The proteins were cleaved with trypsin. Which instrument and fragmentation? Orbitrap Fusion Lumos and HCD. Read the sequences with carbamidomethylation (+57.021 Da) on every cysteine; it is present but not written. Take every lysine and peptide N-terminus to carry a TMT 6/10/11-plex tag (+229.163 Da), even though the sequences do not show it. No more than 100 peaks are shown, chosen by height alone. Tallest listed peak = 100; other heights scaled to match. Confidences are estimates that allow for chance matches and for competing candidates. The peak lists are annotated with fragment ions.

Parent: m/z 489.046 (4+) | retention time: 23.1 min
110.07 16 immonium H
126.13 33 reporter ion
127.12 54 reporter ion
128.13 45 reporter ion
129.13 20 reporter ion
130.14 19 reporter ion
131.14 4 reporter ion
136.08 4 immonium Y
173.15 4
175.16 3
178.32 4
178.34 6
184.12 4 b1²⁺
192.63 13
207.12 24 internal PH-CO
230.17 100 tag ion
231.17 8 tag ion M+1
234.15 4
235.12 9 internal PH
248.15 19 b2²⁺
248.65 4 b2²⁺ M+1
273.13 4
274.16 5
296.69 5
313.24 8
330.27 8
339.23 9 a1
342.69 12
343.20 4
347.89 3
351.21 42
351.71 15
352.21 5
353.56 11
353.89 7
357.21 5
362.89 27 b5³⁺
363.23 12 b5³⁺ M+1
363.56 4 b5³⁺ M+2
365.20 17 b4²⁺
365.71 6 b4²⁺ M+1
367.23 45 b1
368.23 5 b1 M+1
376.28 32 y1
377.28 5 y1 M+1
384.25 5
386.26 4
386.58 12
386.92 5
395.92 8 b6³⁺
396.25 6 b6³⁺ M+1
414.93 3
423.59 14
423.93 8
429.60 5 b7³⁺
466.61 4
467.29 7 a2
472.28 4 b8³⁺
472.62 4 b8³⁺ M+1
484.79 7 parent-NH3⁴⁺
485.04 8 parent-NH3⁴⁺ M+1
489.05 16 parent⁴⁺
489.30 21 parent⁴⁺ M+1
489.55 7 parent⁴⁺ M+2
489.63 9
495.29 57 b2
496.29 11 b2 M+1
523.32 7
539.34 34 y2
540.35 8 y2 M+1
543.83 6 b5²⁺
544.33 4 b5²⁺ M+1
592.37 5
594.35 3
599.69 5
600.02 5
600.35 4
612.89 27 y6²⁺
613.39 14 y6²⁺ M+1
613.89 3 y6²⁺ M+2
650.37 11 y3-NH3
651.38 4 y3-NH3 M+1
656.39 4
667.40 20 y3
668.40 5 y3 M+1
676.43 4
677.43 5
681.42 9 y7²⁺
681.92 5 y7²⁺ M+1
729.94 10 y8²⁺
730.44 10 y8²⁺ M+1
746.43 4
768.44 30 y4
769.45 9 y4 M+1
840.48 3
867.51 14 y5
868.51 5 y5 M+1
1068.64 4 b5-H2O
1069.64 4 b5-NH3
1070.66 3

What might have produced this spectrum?
HQPHKVTQYK
Confidence: almost certain
Other contenders: none in contention

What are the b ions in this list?
b1, b2, b4, b5, b6, b7 and b8.

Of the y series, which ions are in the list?
y1, y2, y3, y4, y5, y6, y7 and y8.

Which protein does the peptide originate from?
Large ribosomal subunit protein eL42 (RPL36A, P83881), residues 18 to 27; number of other genes with the same peptide: 1.